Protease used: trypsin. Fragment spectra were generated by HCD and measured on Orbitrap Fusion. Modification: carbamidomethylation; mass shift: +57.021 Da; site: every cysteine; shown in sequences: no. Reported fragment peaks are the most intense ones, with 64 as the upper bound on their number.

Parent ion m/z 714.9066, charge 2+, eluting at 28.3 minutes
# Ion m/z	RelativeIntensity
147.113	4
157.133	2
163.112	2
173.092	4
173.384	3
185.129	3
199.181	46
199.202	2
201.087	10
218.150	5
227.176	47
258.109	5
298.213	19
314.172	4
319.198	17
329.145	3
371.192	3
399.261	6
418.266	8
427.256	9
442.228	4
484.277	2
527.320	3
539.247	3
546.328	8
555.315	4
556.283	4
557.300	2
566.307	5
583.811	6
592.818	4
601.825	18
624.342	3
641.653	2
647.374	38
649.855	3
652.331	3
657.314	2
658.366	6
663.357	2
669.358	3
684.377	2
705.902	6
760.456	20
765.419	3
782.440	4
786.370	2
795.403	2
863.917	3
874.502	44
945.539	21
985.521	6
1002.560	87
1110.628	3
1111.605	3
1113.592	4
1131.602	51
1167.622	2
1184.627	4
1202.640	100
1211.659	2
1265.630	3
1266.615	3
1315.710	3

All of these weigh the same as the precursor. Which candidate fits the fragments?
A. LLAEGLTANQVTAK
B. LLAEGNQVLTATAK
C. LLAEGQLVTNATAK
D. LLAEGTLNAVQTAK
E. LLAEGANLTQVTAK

Answer E: LLAEGANLTQVTAK. The b and y ion matches total 19 for A, 17 for B, 17 for C, 18 for D and 23 for E.

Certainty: 99%
Labelled peaks: 147.113 is y1, 218.150 is y2, 319.198 is y3, 418.266 is y4, 546.328 is y5, 647.374 is y6, 760.456 is y7, 874.502 is y8, 945.539 is y9, 1002.560 is y10, 1131.602 is y11, 566.307 is y11²⁺, 1202.640 is y12, 601.825 is y12²⁺, 658.366 is y13²⁺, 227.176 is b2, 298.213 is b3, 427.256 is b4, 484.277 is b5, 555.315 is b6, 669.358 is b7, 782.440 is b8, 1211.659 is b12, 1113.592 is y11-H2O, 557.300 is y11-H2O²⁺, 1184.627 is y12-H2O, 592.818 is y12-H2O²⁺, 649.855 is y13-NH3²⁺, 652.331 is b7-NH3, 765.419 is b8-NH3, 199.181 is a2, 399.261 is a4, 527.320 is a6, 705.902 is precursor-H2O²⁺, 157.133 is internal-LA-CO, 173.092 is internal-TA, 185.129 is internal-LA, 201.087 is internal-AE, 258.109 is internal-AEG, 314.172 is internal-LAE, 329.145 is internal-AEGA, 371.192 is internal-LAEG